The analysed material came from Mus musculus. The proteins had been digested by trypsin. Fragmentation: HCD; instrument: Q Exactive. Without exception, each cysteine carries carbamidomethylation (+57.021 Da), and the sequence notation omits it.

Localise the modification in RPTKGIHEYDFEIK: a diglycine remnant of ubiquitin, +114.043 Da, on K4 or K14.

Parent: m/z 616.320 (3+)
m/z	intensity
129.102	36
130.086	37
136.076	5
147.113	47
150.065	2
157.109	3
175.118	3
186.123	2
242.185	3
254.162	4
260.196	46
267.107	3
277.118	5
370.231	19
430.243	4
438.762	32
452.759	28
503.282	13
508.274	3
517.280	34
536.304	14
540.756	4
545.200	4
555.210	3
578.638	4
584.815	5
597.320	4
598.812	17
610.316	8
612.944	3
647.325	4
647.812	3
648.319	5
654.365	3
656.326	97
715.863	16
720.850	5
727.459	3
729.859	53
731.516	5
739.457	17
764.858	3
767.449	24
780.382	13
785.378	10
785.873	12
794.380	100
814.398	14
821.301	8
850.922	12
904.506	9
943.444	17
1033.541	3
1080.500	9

K4 accounts for b10++ at 656.326, b11++ at 729.859 and b12++ at 794.380, which K14 cannot do. The location is K4: RPTK(gg)GIHEYDFEIK.

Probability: 99%
Peaks accounted for: 794.380 [b12++]; 656.326 [b10++]; 729.859 [b11++]; 147.113 [y1]; 260.196 [y2]; 130.086 [y1-NH3]; 129.102 [y1-H2O]; 517.280 [b8++]; 452.759 [b7++]; 767.449 [b6]; 943.444 [y7]; 598.812 [b9++]; 739.457 [a6]; 814.398 [y6]; 536.304 [y4]; 785.873 [b12-NH3++]; 850.922 [b13++]; 785.378 [b12-H2O++]; 1080.500 [y8]; 904.506 [b7]; 610.316 [precursor-H2O+++]; 277.118 [internal FE]; 136.076 [Y immonium]; 720.850 [b11-H2O++]; 540.756 [y8++]; 647.325 [b10-H2O++]; 545.200 [internal HEYD]; 254.162 [b2]; 508.274 [b8-H2O++]; 555.210 [internal EYDF]; 267.107 [internal HE]; 242.185 [y2-H2O]; 647.812 [b10-NH3++]; 654.365 [b5]